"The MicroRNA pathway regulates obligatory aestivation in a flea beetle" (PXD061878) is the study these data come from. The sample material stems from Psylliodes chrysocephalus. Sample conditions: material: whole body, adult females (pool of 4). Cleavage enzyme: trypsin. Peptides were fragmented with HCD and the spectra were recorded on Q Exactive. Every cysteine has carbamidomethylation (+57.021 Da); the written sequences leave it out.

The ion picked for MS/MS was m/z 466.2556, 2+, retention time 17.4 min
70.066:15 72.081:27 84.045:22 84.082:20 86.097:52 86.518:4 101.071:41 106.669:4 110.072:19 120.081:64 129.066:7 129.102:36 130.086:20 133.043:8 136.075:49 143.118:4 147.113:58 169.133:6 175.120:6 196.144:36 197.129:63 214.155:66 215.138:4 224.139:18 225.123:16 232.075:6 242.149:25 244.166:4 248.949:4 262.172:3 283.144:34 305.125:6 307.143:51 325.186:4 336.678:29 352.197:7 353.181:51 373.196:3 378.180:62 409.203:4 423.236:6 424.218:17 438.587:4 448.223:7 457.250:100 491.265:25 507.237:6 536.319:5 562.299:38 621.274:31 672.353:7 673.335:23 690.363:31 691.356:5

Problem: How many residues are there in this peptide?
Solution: Number of residues: 8.

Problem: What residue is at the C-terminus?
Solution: Lysine [K].

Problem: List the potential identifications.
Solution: QIQAIACK (99%)

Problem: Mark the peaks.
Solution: 147.113 = y1, 307.143 = y2, 378.180 = y3, 491.265 = y4, 562.299 = y5, 690.363 = y6, 242.149 = b2, 129.102 = y1-H2O, 130.086 = y1-NH3, 673.335 = y6-NH3, 224.139 = b2-H2O, 225.123 = b2-NH3, 352.197 = b3-H2O, 353.181 = b3-NH3, 423.236 = b4-H2O, 424.218 = b4-NH3, 536.319 = b5-H2O, 101.071 = a1, 214.155 = a2, 457.250 = prec-H2O++, 232.075 = int. AC, 84.045 = immonium Q-NH3, 84.082 = immonium K-NH3, 86.097 = immonium L/I, 133.043 = immonium C(cam)